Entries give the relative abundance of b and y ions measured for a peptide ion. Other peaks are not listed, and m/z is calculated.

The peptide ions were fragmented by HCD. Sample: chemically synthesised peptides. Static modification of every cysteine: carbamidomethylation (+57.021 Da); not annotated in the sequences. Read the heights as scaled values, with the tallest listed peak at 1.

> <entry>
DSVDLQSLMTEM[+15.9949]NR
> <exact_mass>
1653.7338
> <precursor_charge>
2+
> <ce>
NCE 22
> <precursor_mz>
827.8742
m/z	Abund	annotation
1366.587	0.06	b12
1353.614	0.31	y11
1238.587	0.16	y10
1125.503	0.60	y9
997.444	1.00	y8
910.412	0.33	y7
858.420	0.19	b8
797.328	0.89	y6
745.336	0.07	b7
666.288	0.63	y5
658.304	0.20	b6
565.240	0.26	y4
530.246	0.38	b5
436.197	0.23	y3
417.162	0.39	b4
302.135	0.05	b3
289.162	0.07	y2
175.119	0.08	y1
$$$$

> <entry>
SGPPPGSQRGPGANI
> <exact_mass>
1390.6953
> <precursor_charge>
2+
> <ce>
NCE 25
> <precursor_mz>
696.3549
m/z	Abund	annotation
1247.649	0.01	y13
1150.596	0.21	y12
1146.565	0.02	b13
1075.528	0.01	b12
1053.544	0.17	y11
1018.506	0.01	b11
956.491	0.02	y10
921.454	0.01	b10
899.469	0.02	y9
864.432	0.01	b9
812.437	0.02	y8
708.331	0.01	b8
684.379	0.02	y7
652.839	0.04	y14++
630.808	0.05	b14++
624.328	1.00	y13++
580.273	0.01	b7
575.802	0.17	y12++
573.786	0.02	b13++
538.268	0.01	b12++
528.278	0.01	y6
527.275	0.04	y11++
509.757	0.01	b11++
493.241	0.01	b6
471.256	0.02	y5
436.219	0.01	b5
339.166	0.07	b4
317.182	0.01	y3
246.145	0.02	y2
242.114	0.11	b3
145.061	0.01	b2
$$$$

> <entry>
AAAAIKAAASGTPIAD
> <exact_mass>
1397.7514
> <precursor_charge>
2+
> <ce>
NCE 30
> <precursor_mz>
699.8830
m/z	Abund	annotation
1194.684	0.05	b14
1185.647	0.01	y13
1114.610	0.04	y12
1081.600	0.01	b13
1001.526	0.05	y11
984.547	0.65	b12
883.500	0.08	b11
826.478	0.10	b10
739.446	0.19	b9
731.357	0.03	y8
668.409	0.16	b8
660.320	0.03	y7
633.364	0.02	b15++
597.846	0.04	b14++
597.372	0.13	b7
573.288	0.01	y6
541.304	0.15	b13++
526.335	0.06	b6
516.266	0.06	y5
492.777	0.17	b12++
442.253	0.02	b11++
415.219	1.00	y4
398.240	0.20	b5
318.166	0.04	y3
285.156	0.32	b4
214.119	0.15	b3
205.082	0.19	y2
143.081	0.08	b2
134.045	0.05	y1
$$$$

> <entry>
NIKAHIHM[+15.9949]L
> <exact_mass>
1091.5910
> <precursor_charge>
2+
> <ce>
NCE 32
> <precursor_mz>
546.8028
m/z	Abund	annotation
865.471	0.88	y7
737.376	0.61	y6
666.339	0.28	y5
529.280	0.26	y4
433.239	0.36	y7++
416.196	0.60	y3
407.738	0.32	b7++
279.137	0.57	y2
228.134	0.26	b2
132.102	1.00	y1
$$$$

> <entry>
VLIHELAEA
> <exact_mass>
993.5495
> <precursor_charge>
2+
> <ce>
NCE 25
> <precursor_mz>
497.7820
m/z	Abund	annotation
905.509	0.57	b8
895.488	0.06	y8
782.404	0.21	y7
776.466	1.00	b7
705.429	0.42	b6
669.320	0.04	y6
592.345	0.16	b5
463.303	0.07	b4
453.258	0.22	b8++
388.737	0.07	b7++
353.218	0.06	b6++
290.135	0.07	y3
219.098	0.16	y2
213.160	0.16	b2
$$$$

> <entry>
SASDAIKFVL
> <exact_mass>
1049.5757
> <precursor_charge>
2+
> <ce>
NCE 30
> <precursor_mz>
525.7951
m/z	Abund	annotation
963.551	0.01	y9
919.488	0.35	b9
892.514	0.45	y8
820.420	0.81	b8
805.482	0.18	y7
690.455	0.27	y6
673.352	0.15	b7
619.418	0.30	y5
545.257	0.25	b6
506.334	0.51	y4
482.279	0.01	y9++
446.761	0.08	y8++
432.173	0.25	b5
410.714	0.04	b8++
378.239	0.04	y3
361.135	0.11	b4
345.731	0.01	y6++
337.179	0.02	b7++
246.108	0.17	b3
231.170	0.16	y2
159.076	1.00	b2
132.102	0.71	y1
$$$$

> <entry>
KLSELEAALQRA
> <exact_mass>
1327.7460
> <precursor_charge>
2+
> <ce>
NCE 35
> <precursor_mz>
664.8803
m/z	Abund	annotation
1200.658	0.37	y11
1087.574	1.00	y10
1083.604	0.01	b10
1000.542	0.20	y9
955.546	0.02	b9
871.500	0.36	y8
842.462	0.04	b8
771.425	0.02	b7
758.416	0.44	y7
700.388	0.03	b6
629.373	0.51	y6
620.356	0.04	b11++
571.345	0.04	b5
558.336	0.23	y5
487.299	0.13	y4
458.261	0.05	b4
386.216	0.01	b7++
374.215	0.08	y3
329.218	0.06	b3
246.156	0.05	y2
242.186	0.19	b2
$$$$

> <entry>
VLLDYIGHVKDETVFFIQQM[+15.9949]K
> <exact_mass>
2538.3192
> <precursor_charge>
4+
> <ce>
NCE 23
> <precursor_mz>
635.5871
m/z	Abund	annotation
1056.555	0.06	y8
1010.567	0.07	b9
995.538	0.06	b17++
957.486	0.34	y7
938.996	0.46	b16++
911.499	0.03	b8
865.462	0.60	b15++
814.921	0.03	y13++
814.091	0.22	y20+++
810.418	0.64	y6
798.412	0.05	b20+++
791.927	0.42	b14++
776.396	1.00	y19+++
774.440	0.03	b7
742.393	0.21	b13++
738.701	0.10	y18+++
717.418	0.05	b6
700.359	0.03	y17+++
664.028	0.06	b17+++
663.349	0.77	y5
626.333	0.25	b16+++
604.334	0.06	b5
577.310	0.17	b15+++
550.265	0.71	y4
528.781	0.04	y8++
528.287	0.07	b14+++
479.247	0.41	y7++
441.271	0.05	b4
422.207	0.16	y3
405.713	0.27	y6++
332.178	0.19	y5++
326.244	0.07	b3
294.148	0.08	y2
275.636	0.05	y4++
213.160	0.74	b2
147.113	0.06	y1
$$$$

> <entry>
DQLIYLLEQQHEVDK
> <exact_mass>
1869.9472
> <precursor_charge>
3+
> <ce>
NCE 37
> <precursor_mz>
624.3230
m/z	Abund	annotation
1401.701	0.03	y11
1238.638	0.07	y10
1125.553	0.19	y9
1012.469	0.16	y8
883.427	0.07	y7
814.438	0.01	y13++
757.896	0.01	y12++
755.368	0.06	y6
701.354	0.05	y11++
627.310	0.18	y5
619.822	0.08	y10++
563.280	0.10	y9++
506.738	0.03	y8++
490.251	0.08	y4
470.261	0.01	b4
442.217	0.01	y7++
361.208	0.06	y3
357.177	0.22	b3
262.140	0.13	y2
244.093	1.00	b2
147.113	0.10	y1
$$$$